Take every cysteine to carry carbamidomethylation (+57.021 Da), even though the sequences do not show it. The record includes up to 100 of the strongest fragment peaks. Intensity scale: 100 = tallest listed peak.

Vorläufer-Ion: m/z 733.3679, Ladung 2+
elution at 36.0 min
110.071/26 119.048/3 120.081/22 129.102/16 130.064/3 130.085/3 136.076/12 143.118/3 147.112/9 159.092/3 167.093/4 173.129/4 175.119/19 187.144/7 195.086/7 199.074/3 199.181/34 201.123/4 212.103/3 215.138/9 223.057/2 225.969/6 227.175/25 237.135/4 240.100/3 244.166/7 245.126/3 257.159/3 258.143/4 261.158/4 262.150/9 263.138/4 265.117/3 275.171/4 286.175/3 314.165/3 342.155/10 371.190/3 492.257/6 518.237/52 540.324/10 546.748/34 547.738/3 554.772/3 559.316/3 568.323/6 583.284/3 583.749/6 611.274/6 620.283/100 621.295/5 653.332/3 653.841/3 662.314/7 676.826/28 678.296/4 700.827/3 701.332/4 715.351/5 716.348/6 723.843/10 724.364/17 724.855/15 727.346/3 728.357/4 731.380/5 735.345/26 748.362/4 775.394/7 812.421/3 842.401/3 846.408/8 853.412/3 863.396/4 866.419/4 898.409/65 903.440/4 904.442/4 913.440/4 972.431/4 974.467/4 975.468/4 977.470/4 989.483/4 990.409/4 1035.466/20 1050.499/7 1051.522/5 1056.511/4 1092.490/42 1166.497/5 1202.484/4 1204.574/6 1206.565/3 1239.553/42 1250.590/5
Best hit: LLFGHYDQMVSR
Reliability: 99%
Alternative assignments: none found
Molecular formula: C66H100N18O18S
Share of listed intensity explained: 69%
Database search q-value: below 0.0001
Ion assignments: y1 175.12, y2 262.15, y4 492.26, y6 735.35, y7 898.41, y8 1035.47, y8 2+ 518.24, y9 1092.49, y9 2+ 546.75, y10 1239.55, y10 2+ 620.28, y11 2+ 676.83, b2 227.18, b5 568.32, b6 731.38, b7 846.41, b8 974.47, b10 1204.57, y2-NH3 245.13, y10-H2O 2+ 611.27, a2 199.18, parent-H2O 2+ 724.36, parent-NH3 2+ 724.86, int GH-CO 167.09, int GH 195.09, int LF 261.16, int FGH 342.16, imm(H) 110.07, imm(F) 120.08, imm(Y) 136.08, b8 isotope 975.47

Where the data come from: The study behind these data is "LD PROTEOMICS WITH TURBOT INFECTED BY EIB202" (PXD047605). The sample comes from Scophthalmus maximus. Proteins were digested with trypsin. Acquired on Q Exactive HF with HCD.